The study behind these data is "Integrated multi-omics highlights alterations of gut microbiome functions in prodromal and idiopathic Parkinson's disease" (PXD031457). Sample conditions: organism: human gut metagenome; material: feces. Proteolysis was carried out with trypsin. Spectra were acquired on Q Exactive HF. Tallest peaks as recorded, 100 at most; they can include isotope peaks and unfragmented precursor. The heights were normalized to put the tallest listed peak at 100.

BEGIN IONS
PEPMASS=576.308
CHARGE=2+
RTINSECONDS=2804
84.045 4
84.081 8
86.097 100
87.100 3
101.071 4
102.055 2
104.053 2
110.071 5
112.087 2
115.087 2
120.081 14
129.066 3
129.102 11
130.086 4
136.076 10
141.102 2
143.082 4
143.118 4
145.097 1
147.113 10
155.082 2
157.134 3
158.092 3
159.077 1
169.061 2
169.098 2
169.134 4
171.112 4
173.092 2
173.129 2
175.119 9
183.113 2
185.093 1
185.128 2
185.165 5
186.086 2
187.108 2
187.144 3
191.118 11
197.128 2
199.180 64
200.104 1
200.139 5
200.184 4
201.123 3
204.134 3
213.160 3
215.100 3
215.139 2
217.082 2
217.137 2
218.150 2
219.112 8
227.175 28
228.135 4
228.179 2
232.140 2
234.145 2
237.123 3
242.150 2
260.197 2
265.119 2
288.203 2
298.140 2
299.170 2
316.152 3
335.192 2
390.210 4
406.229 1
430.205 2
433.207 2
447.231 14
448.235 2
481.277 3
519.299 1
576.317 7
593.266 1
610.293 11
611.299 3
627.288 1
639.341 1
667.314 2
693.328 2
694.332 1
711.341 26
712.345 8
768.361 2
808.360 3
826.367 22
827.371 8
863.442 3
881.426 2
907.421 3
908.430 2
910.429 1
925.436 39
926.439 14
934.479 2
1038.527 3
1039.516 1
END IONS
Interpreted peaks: y1 at 175.119; y2 at 232.140; y4 at 390.210; y5 at 447.231; y6 at 610.293; y7 at 711.341; y8 at 826.367; y9 at 925.436; y10 at 1038.527; b2 at 227.175; y1-NH3 at 158.092; y5-NH3 at 430.205; y6-NH3 at 593.266; y7-H2O at 693.328; y8-H2O at 808.360; y9-H2O at 907.421; a2 at 199.180; GT internal at 159.077; IV-CO internal at 185.165; IV internal at 213.160; DT internal at 217.082; TY-CO internal at 237.123; TY internal at 265.119; VDT-H2O internal at 298.140; VDT internal at 316.152; imm L/I at 86.097; imm R-NH3 at 112.087; imm Y at 136.076; imm L/I isotope at 87.100; a2 isotope at 200.184; b2 isotope at 228.179; y5 isotope at 448.235; y6 isotope at 611.299; y7-H2O isotope at 694.332; y7 isotope at 712.345; y8 isotope at 827.371; y9-H2O isotope at 908.430; y9 isotope at 926.439
Plausible peptides:
* IIVDTYGGTGR, probability 0.99
Modifications: none; Bonds covered: 9 of 10; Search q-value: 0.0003; Stretches of unproven order: G8-T9